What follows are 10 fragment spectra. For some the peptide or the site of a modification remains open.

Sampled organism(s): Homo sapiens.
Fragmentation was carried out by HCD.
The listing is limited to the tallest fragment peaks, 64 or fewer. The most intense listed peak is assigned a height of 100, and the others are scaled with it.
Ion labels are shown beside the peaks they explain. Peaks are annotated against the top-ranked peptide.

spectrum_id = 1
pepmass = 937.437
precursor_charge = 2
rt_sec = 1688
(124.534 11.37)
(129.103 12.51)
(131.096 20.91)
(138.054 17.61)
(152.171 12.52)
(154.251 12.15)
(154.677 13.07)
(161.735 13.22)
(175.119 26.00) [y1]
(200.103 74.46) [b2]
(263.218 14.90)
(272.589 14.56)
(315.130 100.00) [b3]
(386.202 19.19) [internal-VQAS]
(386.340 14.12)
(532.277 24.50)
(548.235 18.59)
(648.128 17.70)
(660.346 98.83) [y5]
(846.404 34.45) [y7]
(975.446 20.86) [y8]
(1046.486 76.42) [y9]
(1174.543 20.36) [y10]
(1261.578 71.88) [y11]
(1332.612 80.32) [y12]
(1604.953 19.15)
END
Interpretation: AQDVQASQAEADQQQTR
Match probability: 99%
Mods: none
Chemical formula: C73H120N26O32

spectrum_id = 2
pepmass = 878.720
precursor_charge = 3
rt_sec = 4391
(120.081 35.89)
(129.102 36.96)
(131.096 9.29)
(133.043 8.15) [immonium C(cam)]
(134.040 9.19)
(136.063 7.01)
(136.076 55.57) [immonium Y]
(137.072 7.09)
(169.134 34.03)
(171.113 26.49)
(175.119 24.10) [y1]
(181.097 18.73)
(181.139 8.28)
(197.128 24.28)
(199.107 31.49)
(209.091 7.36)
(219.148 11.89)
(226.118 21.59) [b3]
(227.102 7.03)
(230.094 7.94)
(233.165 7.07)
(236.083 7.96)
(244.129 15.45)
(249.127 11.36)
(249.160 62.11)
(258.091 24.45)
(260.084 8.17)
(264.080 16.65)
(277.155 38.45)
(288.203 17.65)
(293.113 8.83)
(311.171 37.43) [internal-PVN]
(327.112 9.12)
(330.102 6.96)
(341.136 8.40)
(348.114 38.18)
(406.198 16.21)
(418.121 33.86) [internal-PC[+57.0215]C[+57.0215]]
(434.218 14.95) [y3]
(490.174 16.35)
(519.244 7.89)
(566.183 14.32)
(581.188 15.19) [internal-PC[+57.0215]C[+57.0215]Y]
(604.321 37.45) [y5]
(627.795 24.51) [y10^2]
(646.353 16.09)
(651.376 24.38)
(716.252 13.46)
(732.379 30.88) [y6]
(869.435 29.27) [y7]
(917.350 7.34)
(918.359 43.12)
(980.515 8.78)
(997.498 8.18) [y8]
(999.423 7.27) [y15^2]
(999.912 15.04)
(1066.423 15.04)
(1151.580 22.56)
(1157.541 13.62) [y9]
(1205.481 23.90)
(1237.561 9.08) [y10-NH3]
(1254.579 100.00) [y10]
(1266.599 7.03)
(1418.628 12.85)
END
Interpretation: GAPTPVNPC[+57.0215]C[+57.0215]YYPC[+57.0215]QHQGIC[+57.0215]VR
Match probability: 90%
Mods: carbamidomethylation on C9, carbamidomethylation on C10, carbamidomethylation on C14 and carbamidomethylation on C20
Chemical formula: C111H168N34O33S4

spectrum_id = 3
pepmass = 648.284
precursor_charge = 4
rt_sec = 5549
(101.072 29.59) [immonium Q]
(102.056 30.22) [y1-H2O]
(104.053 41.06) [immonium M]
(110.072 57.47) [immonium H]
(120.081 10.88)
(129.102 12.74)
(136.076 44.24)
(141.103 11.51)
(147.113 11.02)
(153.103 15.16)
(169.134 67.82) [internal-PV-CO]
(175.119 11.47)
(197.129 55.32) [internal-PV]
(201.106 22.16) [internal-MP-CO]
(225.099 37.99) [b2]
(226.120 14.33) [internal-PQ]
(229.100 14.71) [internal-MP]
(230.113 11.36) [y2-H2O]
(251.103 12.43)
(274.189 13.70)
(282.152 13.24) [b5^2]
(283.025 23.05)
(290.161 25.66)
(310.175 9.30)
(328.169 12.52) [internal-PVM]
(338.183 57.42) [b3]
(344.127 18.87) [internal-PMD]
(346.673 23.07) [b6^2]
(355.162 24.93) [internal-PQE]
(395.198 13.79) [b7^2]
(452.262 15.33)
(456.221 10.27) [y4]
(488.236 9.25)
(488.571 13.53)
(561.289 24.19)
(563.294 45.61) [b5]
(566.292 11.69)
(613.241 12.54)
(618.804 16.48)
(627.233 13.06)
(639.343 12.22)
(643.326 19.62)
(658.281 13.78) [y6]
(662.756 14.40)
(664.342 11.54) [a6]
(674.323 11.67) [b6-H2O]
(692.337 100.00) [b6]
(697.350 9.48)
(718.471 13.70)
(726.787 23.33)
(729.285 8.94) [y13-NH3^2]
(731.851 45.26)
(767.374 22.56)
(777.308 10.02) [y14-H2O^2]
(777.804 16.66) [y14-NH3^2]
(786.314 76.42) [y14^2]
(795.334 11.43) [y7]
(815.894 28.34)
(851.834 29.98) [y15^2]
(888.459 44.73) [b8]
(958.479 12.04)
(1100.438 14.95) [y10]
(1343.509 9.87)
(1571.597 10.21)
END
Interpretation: HSLPQEPVMPMDQSSMHSDHAQT
Match probability: 99%
Mods: none
Chemical formula: C106H164N32O38S3

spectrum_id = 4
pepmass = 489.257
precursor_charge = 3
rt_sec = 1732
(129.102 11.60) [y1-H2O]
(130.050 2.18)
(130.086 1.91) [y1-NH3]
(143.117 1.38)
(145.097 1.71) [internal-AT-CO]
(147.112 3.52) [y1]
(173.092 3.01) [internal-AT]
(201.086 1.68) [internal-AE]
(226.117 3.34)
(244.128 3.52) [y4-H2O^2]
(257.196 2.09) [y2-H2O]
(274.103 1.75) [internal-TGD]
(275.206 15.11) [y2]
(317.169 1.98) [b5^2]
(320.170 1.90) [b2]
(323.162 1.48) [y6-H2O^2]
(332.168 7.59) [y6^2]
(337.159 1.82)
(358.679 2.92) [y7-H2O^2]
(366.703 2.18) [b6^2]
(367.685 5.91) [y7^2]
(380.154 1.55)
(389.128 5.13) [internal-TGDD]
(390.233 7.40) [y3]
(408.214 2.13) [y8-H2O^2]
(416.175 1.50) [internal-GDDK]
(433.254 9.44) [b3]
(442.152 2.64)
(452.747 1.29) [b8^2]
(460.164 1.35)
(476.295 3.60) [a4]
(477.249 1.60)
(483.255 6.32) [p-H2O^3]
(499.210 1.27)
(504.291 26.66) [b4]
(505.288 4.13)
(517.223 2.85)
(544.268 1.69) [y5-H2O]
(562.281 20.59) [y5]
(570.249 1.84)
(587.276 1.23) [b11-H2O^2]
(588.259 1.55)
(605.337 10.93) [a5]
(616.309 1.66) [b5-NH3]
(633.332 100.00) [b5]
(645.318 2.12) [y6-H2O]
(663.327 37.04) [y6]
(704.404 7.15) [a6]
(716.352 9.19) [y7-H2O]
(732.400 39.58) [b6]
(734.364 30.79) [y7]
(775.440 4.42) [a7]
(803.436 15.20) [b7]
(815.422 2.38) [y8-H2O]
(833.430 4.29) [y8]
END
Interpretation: RYLAEVATGDDKK
Match probability: 99%
Mods: none
Chemical formula: C63H104N18O22

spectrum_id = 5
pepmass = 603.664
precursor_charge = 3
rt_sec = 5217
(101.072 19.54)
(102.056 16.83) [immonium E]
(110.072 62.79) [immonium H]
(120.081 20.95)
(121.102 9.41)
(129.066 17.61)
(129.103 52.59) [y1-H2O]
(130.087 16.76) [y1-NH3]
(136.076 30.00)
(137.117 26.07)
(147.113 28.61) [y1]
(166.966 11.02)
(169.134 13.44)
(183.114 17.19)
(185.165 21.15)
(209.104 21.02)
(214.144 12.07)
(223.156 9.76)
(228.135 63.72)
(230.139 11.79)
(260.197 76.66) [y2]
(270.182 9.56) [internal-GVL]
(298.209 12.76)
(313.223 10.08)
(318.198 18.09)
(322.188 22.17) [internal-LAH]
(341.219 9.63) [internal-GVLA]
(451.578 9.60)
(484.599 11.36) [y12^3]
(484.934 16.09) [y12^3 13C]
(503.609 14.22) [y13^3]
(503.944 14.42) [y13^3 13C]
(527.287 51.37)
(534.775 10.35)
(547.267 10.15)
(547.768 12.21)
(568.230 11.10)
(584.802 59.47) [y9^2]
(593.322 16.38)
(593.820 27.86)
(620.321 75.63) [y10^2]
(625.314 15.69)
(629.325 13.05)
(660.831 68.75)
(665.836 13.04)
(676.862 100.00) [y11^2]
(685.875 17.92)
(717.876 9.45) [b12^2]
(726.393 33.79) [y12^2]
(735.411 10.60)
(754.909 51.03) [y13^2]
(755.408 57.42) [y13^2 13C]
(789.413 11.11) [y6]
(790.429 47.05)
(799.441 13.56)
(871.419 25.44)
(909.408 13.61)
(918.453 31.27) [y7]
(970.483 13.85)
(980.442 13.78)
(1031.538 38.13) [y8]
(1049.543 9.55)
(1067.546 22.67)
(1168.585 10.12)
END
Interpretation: [+43.0058]-RTGVLAHLEEERDLK
Match probability: 90%
Mods: carbamylation on the N-terminus
Chemical formula: C76H129N25O26

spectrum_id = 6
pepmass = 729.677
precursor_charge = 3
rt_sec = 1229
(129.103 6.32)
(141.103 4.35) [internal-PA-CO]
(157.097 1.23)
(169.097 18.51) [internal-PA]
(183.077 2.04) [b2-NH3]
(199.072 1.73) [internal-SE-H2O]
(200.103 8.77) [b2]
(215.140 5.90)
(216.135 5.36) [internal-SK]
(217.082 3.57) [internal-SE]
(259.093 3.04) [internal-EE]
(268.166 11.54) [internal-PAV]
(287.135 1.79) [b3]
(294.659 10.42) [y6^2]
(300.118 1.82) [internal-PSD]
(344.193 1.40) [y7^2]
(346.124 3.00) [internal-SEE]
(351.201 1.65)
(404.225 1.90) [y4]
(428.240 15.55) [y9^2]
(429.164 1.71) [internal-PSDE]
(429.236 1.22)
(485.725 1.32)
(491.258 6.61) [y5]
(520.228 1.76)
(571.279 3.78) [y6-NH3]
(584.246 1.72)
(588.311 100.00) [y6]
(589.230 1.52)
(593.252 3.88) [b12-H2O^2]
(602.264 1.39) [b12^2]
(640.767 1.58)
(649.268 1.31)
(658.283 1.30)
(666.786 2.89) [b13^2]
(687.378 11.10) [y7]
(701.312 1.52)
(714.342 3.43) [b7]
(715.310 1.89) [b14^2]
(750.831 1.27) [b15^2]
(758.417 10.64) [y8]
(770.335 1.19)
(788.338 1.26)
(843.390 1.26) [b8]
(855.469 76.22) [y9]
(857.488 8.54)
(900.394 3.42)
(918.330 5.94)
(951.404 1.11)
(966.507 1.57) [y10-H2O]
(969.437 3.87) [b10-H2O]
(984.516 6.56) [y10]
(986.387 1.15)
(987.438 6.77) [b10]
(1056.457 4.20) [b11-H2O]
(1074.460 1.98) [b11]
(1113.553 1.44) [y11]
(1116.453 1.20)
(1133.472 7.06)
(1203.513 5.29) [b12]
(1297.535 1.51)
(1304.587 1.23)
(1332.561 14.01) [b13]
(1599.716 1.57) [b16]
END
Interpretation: AQSKPSDEGSSEEPAVPSGTAR
Match probability: 99%
Mods: none
Chemical formula: C88H143N27O38

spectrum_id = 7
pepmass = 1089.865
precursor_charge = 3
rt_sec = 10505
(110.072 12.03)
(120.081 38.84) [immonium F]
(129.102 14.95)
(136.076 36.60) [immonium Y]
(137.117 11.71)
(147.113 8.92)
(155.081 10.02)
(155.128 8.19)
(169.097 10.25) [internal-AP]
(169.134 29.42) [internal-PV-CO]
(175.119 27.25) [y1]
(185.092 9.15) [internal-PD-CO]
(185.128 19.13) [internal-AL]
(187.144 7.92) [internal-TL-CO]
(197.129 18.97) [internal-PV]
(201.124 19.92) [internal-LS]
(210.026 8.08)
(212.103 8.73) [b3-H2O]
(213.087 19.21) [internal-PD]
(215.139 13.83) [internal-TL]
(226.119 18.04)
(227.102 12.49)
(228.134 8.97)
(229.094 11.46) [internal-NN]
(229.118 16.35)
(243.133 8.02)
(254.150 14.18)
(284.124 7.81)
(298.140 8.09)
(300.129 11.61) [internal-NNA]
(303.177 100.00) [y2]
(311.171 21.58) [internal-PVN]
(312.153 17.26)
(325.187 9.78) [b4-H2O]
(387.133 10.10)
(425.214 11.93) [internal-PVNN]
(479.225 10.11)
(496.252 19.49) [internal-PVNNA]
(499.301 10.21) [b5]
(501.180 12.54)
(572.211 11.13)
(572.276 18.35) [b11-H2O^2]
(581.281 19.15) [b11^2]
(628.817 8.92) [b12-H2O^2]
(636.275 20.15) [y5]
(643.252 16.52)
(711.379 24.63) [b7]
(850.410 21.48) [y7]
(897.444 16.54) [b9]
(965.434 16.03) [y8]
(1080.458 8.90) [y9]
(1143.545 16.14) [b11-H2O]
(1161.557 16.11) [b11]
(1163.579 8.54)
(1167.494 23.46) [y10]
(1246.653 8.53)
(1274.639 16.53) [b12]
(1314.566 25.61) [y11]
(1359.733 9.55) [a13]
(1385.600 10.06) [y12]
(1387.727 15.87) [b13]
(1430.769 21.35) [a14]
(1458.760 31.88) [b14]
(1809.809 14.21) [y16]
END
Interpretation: ASALRPDGEYTLLAPVNNAFSDDTLSMDQR
Match probability: 99%
Mods: none
Chemical formula: C139H219N39O50S

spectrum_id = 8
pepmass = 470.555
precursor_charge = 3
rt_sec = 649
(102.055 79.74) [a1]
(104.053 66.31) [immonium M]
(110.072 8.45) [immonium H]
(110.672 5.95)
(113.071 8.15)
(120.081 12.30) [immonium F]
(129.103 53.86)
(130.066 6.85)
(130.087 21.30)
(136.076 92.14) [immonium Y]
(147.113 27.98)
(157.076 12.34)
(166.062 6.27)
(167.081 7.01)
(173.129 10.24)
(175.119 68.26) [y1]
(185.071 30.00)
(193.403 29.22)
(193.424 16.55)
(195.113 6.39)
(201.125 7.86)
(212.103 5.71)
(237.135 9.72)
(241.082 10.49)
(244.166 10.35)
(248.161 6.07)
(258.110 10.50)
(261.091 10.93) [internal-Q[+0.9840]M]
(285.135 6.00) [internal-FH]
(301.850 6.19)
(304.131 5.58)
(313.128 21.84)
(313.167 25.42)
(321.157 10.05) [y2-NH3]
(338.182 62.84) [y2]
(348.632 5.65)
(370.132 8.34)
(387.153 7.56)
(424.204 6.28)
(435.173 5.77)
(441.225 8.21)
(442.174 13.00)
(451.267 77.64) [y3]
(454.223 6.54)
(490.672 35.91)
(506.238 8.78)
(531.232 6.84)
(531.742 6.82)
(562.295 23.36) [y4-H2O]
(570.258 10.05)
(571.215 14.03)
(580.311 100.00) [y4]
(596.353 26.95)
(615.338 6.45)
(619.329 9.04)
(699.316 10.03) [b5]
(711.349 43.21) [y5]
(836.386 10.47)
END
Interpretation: ERFHQ[+0.9840]MEIYR
Match probability: 80%
Other possibilities: ERFHQMEIYR as its M+1 isotope [5%]
The extra dalton could be deamidation or an isotope peak.

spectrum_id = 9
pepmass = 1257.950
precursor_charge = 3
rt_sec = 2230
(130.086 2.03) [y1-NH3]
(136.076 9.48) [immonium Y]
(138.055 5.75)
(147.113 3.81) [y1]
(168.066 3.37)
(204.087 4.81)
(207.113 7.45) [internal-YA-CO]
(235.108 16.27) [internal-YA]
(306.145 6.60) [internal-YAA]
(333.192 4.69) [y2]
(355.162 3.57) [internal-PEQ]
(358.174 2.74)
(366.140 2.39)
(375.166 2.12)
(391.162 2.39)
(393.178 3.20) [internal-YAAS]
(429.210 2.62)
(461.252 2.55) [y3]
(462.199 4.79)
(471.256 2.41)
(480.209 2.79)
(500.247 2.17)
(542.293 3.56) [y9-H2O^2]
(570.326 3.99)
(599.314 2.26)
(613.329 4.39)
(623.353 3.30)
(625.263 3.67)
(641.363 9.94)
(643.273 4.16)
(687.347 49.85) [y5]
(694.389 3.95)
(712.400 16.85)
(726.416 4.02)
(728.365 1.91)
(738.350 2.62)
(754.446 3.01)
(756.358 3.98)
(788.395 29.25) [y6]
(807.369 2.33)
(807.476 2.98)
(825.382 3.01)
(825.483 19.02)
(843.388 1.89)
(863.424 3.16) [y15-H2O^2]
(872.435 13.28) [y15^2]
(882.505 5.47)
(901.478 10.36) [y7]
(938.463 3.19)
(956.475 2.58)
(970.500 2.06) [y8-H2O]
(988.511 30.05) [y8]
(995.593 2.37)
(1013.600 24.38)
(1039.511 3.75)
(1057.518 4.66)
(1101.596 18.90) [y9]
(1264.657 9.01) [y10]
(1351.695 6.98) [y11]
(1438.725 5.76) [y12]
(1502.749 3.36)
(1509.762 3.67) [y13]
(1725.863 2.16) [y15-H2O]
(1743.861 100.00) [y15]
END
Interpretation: GSPVN[+0.9840]TGVETTTPSKQSNNKYAASSYLSLTPEQWK
Match probability: 35%
Other possibilities: GSPVNTGVETTTPSKQSN[+0.9840]NKYAASSYLSLTPEQWK [25%]; GSPVNTGVETTTPSKQ[+0.9840]SNNKYAASSYLSLTPEQWK [10%]; GSPVNTGVETTTPSKQSNN[+0.9840]KYAASSYLSLTPEQWK [10%]
Too few site-determining ions to place the modification firmly.

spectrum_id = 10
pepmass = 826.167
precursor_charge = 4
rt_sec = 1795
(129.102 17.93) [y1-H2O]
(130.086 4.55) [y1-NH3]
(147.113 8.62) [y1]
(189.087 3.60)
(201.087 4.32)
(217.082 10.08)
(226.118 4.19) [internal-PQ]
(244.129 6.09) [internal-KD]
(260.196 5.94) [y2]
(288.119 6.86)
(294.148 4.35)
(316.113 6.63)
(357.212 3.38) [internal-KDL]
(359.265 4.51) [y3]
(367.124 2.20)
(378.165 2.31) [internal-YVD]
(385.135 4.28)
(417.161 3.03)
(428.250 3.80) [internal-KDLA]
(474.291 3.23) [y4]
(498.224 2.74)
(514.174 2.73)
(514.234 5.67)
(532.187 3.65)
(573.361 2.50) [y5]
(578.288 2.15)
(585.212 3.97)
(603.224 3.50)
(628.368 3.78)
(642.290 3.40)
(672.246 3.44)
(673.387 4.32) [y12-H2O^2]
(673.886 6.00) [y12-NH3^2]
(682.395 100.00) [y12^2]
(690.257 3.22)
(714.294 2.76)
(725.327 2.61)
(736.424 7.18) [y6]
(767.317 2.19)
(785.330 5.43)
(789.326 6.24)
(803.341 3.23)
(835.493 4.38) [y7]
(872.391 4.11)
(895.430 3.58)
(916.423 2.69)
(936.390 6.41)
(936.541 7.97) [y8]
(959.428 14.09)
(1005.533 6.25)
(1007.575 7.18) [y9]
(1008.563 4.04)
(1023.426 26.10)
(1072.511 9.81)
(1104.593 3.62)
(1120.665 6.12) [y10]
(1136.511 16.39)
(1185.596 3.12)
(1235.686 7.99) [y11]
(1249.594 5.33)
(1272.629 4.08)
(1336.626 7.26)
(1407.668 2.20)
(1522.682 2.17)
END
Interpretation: [+42.0106]-FWQQDEPPQSPWDRVKDLATVYVDVLK
Match probability: 90%
Mods: acetylation on the N-terminus
Chemical formula: C153H225N37O45